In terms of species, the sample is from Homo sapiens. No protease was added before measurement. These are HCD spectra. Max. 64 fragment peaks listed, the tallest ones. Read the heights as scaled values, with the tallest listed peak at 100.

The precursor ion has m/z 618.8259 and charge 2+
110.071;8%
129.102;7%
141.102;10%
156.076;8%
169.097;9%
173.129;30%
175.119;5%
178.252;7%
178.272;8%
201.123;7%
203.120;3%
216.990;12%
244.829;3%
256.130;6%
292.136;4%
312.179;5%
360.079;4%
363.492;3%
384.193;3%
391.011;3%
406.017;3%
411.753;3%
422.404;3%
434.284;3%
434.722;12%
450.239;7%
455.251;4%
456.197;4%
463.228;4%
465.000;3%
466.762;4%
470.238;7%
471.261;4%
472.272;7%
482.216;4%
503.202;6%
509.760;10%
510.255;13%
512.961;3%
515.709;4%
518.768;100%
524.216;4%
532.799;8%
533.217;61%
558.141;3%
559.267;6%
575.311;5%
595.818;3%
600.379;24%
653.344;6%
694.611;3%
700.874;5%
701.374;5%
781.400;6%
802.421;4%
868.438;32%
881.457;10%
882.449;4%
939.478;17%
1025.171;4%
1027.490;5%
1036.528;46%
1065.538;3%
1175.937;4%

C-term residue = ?
Residue: histidine (H).

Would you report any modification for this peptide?
Modifications to report: none.

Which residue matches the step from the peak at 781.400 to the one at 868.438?
They sit 87.038 apart, and that matches serine (S) (residue mass 87.032).

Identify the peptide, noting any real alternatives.
SLPASQNNLRH, secure

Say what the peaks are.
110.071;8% [imm(H)]
129.102;7% [unknown]
141.102;10% [PA-CO internal]
156.076;8% [y1]
169.097;9% [PA internal]
173.129;30% [a2]
175.119;5% [unknown]
178.252;7% [unknown]
178.272;8% [unknown]
201.123;7% [b2]
203.120;3% [unknown]
216.990;12% [unknown]
244.829;3% [unknown]
256.130;6% [PAS internal]
292.136;4% [unknown]
312.179;5% [y2]
360.079;4% [unknown]
363.492;3% [unknown]
384.193;3% [unknown]
391.011;3% [unknown]
406.017;3% [unknown]
411.753;3% [unknown]
422.404;3% [unknown]
434.284;3% [unknown]
434.722;12% [y7++]
450.239;7% [unknown]
455.251;4% [unknown]
456.197;4% [unknown]
463.228;4% [unknown]
465.000;3% [unknown]
466.762;4% [unknown]
470.238;7% [y8++]
471.261;4% [unknown]
472.272;7% [unknown]
482.216;4% [unknown]
503.202;6% [unknown]
509.760;10% [y9-H2O++]
510.255;13% [y9-NH3++]
512.961;3% [unknown]
515.709;4% [unknown]
518.768;100% [y9++]
524.216;4% [unknown]
532.799;8% [unknown]
533.217;61% [unknown]
558.141;3% [unknown]
559.267;6% [unknown]
575.311;5% [y10++]
595.818;3% [unknown]
600.379;24% [unknown]
653.344;6% [y5]
694.611;3% [unknown]
700.874;5% [unknown]
701.374;5% [unknown]
781.400;6% [y6]
802.421;4% [unknown]
868.438;32% [y7]
881.457;10% [unknown]
882.449;4% [unknown]
939.478;17% [y8]
1025.171;4% [unknown]
1027.490;5% [unknown]
1036.528;46% [y9]
1065.538;3% [unknown]
1175.937;4% [unknown]

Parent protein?
ADP-ribosylation factor-like protein 2-binding protein (ARL2BP, Q9Y2Y0), residues 153 to 163.

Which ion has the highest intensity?
m/z 518.768 is labelled y9++, which refers to the last 9 residues (PASQNNLRH), charge 2+.

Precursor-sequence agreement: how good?
Calc. m/z 618.8258, error +0.1 ppm.

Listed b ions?
b2.